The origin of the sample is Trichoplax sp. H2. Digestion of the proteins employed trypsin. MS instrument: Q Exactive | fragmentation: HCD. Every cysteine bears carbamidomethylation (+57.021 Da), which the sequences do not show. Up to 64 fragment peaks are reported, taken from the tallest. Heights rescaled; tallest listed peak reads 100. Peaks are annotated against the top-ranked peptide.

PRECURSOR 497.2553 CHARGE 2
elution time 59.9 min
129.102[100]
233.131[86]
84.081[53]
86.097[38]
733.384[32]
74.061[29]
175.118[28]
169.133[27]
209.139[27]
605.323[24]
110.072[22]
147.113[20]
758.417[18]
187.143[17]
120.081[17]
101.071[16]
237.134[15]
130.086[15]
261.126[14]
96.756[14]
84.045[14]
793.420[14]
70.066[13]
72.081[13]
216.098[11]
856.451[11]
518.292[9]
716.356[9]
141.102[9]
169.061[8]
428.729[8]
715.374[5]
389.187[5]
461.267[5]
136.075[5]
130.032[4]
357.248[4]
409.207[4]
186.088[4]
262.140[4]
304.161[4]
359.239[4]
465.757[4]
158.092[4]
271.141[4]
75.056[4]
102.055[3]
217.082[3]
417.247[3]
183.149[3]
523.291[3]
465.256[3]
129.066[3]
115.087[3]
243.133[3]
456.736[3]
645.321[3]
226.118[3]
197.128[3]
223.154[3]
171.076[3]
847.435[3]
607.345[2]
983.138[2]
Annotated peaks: 233.131 is a2 | 86.097 is immonium L/I | 733.384 is y6 | 74.061 is immonium T | 175.118 is y1 | 605.323 is y5 | 101.071 is immonium Q | 261.126 is b2 | 84.045 is immonium E-H2O | 518.292 is y4 | 716.356 is y6-NH3 | 715.374 is y6-H2O | 389.187 is b3 | 304.161 is y2 | 158.092 is y1-NH3 | 102.055 is immonium E | 417.247 is y3 | 465.256 is p-CH4SO++ | 197.128 is b2-CH4SO
Peptide call: M[Oxidation]IQSTLER
Assignment confidence: 99%
Mods: oxidation on M1
Calculated mass: 992.4961 Da
Matched intensity: 39%
Bonds covered: 6 of 7
Observed mass: 992.496 Da